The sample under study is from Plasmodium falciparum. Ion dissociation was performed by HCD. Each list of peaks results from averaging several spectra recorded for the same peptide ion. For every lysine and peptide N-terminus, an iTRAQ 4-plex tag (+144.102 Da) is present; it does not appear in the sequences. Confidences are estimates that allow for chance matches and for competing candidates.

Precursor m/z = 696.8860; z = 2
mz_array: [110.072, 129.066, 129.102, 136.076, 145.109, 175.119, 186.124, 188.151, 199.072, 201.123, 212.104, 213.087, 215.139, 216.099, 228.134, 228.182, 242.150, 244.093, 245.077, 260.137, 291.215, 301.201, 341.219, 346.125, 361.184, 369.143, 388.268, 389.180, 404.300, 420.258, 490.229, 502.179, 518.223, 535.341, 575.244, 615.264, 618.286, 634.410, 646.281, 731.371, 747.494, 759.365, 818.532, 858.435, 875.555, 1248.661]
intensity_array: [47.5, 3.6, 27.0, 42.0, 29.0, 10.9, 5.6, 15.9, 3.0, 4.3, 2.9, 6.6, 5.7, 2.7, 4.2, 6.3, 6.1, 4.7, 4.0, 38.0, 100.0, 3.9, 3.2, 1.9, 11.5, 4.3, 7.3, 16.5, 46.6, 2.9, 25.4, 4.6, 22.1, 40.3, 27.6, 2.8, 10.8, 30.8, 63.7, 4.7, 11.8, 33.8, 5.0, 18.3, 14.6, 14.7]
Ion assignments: internal GA 129.066, intact tag 145.109, internal GAI 242.150, b_1 260.137, y_1 291.215, internal GAIV 341.219, a_2 361.184, b_2 389.180, y_2 404.300, a_3 490.229, b_3 518.223, y_3 535.341, b_4 575.244, a_5 618.286, y_4 634.410, b_5 646.281, a_6 731.371, y_5 747.494, b_6 759.365, y_6 818.532, b_7 858.435, y_7 875.555
First choice: DEEGAIVMLK - confident
Mods: only the fixed ones
Chemical formula: C55[13C]6H105N13[15N]2O19S
Theoretical neutral mass: 1391.7574 Da